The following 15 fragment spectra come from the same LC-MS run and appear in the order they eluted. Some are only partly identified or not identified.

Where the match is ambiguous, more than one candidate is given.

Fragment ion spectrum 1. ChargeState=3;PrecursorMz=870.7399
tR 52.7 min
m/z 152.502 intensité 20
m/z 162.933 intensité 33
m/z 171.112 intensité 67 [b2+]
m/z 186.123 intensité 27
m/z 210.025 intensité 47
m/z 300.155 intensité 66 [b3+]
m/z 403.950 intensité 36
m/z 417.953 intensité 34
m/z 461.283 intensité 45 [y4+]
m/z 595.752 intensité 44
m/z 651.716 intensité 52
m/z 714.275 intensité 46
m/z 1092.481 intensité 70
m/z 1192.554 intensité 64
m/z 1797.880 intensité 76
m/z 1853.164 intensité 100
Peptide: AVEAFIDTQGDEAEEEERESRAK picked at isotope +1, 50%

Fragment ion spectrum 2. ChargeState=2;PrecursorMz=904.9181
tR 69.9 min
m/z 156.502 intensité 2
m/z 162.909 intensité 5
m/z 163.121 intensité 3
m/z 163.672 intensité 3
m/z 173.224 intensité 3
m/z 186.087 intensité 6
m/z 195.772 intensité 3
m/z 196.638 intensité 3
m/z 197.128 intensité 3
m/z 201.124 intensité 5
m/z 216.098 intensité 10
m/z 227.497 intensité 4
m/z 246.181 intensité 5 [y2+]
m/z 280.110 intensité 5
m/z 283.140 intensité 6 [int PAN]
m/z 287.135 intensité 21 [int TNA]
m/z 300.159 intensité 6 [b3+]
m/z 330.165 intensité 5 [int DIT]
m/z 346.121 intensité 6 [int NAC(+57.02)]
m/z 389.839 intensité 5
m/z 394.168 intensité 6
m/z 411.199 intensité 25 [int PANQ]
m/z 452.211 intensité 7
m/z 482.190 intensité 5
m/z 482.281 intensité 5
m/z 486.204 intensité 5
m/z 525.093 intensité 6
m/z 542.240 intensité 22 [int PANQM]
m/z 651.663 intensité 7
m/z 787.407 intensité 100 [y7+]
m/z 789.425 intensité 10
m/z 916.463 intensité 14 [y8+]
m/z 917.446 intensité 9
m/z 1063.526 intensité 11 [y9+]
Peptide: ADITNAC(+57.02)FEPANQMVK, 85%
Share of listed intensity explained: 65% | Bonds covered: 5 of 15 | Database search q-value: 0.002

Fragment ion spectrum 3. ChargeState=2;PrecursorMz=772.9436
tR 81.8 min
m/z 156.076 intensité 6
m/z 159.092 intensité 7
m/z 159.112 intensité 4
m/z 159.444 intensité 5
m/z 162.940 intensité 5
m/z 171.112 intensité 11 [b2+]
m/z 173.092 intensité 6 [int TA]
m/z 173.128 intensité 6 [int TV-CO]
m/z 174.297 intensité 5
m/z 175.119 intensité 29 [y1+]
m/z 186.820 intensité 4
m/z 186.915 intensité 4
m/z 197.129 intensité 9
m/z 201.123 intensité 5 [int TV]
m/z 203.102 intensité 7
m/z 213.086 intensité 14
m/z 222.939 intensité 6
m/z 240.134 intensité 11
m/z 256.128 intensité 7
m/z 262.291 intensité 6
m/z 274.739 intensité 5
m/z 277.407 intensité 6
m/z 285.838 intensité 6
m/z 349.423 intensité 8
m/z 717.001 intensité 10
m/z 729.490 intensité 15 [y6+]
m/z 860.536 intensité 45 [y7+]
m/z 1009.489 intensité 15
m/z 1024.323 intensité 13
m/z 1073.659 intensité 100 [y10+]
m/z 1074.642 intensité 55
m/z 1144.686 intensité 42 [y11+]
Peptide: GIETAGGVMTVLIKR, 70%; else GLETAGGVMTVLIKR, 15%
I/L variants: identical fragment masses.

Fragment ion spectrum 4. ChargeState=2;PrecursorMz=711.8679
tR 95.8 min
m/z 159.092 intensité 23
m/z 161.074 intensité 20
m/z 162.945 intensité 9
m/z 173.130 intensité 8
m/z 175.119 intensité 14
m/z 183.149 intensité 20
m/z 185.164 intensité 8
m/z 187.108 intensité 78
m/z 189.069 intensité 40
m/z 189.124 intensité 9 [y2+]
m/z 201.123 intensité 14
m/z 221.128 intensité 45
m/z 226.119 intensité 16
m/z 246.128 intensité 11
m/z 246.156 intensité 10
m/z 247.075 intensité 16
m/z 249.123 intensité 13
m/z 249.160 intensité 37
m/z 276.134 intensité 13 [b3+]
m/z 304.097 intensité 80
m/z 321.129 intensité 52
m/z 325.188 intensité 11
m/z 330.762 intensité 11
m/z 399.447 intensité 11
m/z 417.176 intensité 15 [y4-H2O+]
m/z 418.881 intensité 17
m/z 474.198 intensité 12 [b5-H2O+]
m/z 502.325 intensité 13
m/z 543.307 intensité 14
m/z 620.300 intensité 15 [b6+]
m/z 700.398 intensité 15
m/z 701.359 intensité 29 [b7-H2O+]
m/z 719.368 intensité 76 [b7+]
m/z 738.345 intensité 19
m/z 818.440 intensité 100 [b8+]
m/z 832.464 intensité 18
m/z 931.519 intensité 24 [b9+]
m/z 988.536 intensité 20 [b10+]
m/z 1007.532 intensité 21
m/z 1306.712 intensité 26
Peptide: AGFTDKVVIGMDVA, 99%
Share of listed intensity explained: 31% | Bonds covered: 7 of 13 | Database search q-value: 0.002

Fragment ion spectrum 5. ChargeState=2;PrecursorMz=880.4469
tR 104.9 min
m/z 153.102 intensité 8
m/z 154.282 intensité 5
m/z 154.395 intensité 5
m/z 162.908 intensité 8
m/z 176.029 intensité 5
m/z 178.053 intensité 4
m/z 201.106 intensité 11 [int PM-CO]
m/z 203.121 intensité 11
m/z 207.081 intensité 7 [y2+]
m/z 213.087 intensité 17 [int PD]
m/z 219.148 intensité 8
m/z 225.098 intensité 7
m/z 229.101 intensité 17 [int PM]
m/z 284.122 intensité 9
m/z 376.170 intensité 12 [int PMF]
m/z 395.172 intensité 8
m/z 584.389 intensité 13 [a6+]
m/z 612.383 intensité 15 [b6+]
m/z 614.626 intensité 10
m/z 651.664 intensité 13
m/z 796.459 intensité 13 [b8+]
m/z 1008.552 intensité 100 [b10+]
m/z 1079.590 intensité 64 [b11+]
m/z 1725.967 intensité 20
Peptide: RVVVSAPSPDAPMFVMG, 90%
Share of listed intensity explained: 69% | Bonds covered: 5 of 16 | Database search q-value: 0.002

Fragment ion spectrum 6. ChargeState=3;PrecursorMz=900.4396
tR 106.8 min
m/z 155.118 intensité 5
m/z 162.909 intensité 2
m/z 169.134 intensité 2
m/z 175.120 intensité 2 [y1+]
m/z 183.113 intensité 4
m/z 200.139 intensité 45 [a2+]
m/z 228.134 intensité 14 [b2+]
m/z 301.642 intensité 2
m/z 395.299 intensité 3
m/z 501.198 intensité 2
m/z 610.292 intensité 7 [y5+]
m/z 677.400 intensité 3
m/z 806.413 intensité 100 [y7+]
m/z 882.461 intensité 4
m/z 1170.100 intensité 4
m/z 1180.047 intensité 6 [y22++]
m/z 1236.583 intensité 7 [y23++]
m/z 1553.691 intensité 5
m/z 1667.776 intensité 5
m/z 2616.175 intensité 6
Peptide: NIIGGLDEEGRGAVYSFDPVGSYQR, 60%

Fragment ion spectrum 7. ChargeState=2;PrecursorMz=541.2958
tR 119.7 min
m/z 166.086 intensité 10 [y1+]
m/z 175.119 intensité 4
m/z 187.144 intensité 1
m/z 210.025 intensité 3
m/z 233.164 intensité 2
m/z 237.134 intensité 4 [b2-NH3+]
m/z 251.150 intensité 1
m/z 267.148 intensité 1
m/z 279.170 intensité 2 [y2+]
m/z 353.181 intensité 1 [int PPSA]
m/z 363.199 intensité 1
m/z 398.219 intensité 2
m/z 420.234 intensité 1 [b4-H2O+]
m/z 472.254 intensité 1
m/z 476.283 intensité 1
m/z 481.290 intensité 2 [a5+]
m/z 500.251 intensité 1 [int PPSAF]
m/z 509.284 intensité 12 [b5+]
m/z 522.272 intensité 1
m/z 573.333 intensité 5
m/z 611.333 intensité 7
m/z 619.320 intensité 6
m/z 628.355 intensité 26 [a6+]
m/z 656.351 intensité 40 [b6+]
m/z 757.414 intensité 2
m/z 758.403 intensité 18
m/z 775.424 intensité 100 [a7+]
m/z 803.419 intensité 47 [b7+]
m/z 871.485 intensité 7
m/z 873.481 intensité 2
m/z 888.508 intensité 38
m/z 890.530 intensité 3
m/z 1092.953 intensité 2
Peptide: RPPSAFFIF, 50%; else RPPSAFFLF, 50%
I/L variants: identical fragment masses.

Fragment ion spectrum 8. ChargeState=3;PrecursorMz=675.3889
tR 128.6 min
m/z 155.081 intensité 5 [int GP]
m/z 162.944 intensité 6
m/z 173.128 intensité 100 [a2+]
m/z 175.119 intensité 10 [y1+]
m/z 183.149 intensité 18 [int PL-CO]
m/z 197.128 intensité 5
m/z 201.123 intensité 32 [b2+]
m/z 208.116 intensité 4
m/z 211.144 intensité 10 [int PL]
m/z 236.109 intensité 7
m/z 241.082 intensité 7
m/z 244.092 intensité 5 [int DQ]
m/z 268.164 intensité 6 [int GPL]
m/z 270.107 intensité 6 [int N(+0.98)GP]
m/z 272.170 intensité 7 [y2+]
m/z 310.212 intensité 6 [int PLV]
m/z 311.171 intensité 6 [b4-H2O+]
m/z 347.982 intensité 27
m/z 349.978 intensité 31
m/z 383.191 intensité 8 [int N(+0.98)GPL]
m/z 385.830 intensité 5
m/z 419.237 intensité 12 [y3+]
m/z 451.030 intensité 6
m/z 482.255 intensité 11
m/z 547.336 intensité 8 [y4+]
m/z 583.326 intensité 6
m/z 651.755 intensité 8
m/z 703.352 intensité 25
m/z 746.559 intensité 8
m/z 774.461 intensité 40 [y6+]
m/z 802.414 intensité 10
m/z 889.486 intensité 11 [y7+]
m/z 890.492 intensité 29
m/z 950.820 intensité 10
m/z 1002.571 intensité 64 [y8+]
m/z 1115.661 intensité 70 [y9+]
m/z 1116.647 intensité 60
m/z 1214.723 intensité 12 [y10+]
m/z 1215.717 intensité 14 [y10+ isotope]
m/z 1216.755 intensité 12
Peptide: TVAGVN(+0.98)GPLVILDQVKFPR, 90%
Share of listed intensity explained: 62% | Bonds covered: 10 of 18

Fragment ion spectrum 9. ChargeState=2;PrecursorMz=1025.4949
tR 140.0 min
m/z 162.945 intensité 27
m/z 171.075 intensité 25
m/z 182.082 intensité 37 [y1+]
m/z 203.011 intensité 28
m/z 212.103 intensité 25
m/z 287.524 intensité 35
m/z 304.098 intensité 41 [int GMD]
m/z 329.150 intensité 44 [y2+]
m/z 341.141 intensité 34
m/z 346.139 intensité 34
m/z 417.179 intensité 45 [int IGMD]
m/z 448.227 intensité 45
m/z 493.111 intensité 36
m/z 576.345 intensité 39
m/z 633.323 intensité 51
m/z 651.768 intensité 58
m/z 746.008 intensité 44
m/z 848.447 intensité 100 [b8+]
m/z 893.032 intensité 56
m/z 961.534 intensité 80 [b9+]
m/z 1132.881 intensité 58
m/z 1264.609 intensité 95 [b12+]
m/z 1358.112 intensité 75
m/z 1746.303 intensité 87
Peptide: AGYTDKIVIGMDVAASEFY, 90%
Share of listed intensity explained: 37% | Bonds covered: 5 of 18 | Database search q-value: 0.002

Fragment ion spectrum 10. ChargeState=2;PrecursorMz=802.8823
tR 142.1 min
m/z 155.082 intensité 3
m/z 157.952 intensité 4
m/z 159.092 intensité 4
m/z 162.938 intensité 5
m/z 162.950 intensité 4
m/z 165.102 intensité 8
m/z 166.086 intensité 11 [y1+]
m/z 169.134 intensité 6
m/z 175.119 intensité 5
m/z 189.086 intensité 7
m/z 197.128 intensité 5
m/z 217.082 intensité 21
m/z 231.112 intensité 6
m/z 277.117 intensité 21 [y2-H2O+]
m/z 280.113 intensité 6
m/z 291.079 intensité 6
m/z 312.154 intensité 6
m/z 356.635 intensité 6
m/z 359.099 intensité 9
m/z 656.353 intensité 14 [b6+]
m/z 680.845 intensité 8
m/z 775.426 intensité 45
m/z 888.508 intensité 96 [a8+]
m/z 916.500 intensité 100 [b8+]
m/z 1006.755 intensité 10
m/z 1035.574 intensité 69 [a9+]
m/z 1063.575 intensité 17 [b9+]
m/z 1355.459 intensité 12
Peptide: RPPSAFFIFC(+57.02)SEF, 45%; else RPPSAFFLFC(+57.02)SEF, 45%
I/L variants: identical fragment masses.

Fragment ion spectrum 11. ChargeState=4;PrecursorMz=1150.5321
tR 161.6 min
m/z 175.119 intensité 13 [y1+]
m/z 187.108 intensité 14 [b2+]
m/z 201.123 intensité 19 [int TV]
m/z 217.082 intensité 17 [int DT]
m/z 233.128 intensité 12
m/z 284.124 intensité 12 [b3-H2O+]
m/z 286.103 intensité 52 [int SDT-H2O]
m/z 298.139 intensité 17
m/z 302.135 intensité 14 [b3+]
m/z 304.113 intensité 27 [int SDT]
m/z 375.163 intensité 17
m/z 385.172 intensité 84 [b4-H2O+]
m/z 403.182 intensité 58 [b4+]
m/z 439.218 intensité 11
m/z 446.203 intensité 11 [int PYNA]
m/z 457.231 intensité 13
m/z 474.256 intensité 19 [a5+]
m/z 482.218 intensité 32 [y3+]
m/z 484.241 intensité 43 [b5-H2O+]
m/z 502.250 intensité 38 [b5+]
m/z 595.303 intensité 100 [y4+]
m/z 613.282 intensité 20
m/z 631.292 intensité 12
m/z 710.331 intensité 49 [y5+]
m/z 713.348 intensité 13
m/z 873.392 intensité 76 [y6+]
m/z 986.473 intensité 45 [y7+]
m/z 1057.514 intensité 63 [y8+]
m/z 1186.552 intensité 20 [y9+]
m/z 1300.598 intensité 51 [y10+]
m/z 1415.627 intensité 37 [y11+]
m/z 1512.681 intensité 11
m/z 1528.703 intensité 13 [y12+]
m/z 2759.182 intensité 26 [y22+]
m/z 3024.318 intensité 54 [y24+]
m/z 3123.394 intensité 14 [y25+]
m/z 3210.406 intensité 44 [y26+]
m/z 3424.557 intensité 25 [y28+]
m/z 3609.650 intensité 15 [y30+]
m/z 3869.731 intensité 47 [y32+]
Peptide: VSDTVVEPYNATLSVHQLVENTDETFC(+57.02)IDNEALYDIC(+57.02)FR with a sodium ion in place of a proton (+21.982 Da); the site is not settled, 90%

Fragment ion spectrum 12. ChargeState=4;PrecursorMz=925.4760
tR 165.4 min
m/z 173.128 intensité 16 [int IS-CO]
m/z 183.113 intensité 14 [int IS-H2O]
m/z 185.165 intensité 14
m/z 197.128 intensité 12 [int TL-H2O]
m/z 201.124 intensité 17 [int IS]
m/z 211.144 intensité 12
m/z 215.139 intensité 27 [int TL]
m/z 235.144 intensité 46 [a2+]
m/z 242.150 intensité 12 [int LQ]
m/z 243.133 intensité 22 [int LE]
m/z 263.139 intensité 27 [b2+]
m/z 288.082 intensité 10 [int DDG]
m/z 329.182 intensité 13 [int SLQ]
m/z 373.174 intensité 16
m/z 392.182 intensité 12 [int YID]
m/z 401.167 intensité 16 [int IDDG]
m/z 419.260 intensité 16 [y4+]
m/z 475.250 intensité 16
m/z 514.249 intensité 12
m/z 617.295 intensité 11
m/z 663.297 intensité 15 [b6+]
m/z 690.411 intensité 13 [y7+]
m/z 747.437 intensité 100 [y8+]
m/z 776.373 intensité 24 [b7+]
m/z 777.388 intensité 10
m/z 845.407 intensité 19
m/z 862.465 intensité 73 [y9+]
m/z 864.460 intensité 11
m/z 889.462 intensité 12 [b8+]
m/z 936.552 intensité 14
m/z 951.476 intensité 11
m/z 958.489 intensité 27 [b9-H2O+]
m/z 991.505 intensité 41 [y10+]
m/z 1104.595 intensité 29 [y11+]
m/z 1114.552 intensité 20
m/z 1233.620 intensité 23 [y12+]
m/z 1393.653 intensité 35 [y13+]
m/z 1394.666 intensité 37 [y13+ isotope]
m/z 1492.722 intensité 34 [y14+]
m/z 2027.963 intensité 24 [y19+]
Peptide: VYIDDGLISLQVLEIGSDYLVC(+57.02)EIEN(+0.98)GGTLGSKK, 90%
Share of listed intensity explained: 82% | Bonds covered: 14 of 33 | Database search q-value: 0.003

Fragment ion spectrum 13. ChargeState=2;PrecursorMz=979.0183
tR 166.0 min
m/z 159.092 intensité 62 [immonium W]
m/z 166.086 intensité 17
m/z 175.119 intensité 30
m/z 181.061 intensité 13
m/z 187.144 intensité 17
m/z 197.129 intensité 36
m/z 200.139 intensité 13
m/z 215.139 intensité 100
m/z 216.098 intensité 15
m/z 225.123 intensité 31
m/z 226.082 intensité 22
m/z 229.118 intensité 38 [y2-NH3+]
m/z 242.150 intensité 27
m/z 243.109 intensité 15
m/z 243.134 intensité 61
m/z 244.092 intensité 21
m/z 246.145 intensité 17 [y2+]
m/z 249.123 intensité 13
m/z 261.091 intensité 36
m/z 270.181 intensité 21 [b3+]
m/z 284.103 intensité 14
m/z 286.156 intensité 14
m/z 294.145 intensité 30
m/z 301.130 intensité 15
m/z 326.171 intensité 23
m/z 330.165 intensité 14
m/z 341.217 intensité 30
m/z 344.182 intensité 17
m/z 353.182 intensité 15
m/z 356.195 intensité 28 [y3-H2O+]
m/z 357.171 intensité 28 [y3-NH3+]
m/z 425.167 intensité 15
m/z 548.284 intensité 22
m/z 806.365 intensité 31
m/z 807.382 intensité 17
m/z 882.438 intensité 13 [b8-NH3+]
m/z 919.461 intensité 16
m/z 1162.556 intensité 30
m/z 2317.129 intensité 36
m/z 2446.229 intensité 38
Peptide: GIVWNTDLVETLELQNL, 60%

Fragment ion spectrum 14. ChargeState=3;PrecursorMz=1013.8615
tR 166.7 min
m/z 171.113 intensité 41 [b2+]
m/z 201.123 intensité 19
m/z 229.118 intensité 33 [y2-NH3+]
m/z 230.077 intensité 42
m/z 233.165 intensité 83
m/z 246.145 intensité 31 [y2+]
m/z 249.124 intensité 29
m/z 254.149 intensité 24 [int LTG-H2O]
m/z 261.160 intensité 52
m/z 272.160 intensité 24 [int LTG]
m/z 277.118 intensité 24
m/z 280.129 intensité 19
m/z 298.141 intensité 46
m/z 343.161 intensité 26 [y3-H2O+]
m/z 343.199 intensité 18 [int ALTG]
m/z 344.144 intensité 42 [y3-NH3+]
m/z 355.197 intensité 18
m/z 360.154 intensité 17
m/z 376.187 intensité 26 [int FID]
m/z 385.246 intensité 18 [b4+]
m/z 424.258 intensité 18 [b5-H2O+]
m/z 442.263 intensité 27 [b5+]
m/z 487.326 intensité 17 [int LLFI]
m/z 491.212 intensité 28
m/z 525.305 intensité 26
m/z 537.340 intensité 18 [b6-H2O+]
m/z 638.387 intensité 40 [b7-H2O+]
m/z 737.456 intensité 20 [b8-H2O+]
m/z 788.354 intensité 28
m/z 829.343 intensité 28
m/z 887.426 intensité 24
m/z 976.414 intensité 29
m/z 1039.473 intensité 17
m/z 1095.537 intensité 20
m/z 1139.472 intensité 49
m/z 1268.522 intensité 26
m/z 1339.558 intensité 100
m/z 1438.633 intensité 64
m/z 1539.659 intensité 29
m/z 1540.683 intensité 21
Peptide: VALTGLTVAEYFRDQEGQDVLLFIDNI, 60%

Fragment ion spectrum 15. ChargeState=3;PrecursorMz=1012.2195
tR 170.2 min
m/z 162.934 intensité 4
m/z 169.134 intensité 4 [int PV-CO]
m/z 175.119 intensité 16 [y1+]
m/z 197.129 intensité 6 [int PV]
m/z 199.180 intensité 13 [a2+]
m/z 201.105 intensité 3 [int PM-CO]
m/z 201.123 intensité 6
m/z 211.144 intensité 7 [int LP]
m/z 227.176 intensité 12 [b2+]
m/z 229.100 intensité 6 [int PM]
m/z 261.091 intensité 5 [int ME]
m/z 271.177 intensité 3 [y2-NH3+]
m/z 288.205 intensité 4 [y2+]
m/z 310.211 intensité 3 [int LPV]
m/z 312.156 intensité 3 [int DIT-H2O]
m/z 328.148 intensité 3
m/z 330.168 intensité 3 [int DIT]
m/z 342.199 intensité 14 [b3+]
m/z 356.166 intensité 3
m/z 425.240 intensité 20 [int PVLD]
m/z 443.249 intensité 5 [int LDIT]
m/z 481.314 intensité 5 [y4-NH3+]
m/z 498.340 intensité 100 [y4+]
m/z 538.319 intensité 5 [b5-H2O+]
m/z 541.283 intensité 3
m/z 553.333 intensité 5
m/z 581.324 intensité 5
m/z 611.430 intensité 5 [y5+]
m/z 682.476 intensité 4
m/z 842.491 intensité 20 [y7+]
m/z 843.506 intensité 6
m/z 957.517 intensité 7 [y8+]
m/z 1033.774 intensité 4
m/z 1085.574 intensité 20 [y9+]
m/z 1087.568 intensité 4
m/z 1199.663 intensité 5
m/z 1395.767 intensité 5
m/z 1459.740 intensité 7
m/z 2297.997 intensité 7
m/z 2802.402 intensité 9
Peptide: LLDITPMLPVLDGVVMELQDC(+57.02)ALPLLR, 80%; else LLDTIPMLPVLDGVVMELQDC(+57.02)ALPLLR, 10%
The peaks leave doubt about the order of one residue pair.

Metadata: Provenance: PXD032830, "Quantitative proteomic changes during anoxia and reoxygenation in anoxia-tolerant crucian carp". Recorded for this sample: organism: Carassius carassius. Protease for the digest: trypsin. Spectra from Q Exactive.